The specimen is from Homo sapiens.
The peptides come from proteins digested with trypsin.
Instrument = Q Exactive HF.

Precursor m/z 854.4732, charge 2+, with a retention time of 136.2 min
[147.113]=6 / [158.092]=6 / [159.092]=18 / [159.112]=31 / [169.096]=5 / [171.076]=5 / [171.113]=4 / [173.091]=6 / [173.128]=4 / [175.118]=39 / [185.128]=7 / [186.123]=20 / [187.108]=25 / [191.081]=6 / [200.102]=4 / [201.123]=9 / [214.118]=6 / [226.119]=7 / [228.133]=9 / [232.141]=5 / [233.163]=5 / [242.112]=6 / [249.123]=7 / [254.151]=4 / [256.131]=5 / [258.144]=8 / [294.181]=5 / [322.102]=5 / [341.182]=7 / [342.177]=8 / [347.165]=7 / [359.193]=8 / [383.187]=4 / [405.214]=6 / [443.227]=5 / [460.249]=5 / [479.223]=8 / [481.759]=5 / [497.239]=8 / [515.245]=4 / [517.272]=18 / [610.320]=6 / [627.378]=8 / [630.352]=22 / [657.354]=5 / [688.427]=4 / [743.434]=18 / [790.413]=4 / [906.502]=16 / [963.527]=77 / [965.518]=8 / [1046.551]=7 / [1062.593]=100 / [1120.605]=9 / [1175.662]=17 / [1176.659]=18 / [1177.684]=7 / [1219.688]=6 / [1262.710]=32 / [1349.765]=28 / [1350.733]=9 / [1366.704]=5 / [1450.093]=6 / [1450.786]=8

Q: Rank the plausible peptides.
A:
  SVATSSIVGYILGLGDR (90%)

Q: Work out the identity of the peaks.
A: 158.092: y1-NH3, 159.112: a2, 169.096: b2-H2O, 171.113: internal VA, 173.091: internal AT, 173.128: internal SI-CO, 175.118: y1, 187.108: b2, 201.123: internal SI, 228.133: internal GLG, 258.144: b3, 341.182: b4-H2O, 347.165: y3, 359.193: b4, 443.227: y4-NH3, 460.249: y4, 515.245: b6-H2O, 517.272: y5, 630.352: y6, 743.434: y7, 906.502: y8, 963.527: y9, 1062.593: y10, 1175.662: y11, 1176.659: y11 isotope, 1262.710: y12, 1450.786: y14

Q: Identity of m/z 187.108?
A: At m/z 187.108 the ion is b2, which denotes the first 2 residues (SV), charge 1+.

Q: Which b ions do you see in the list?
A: b2, b3 and b4.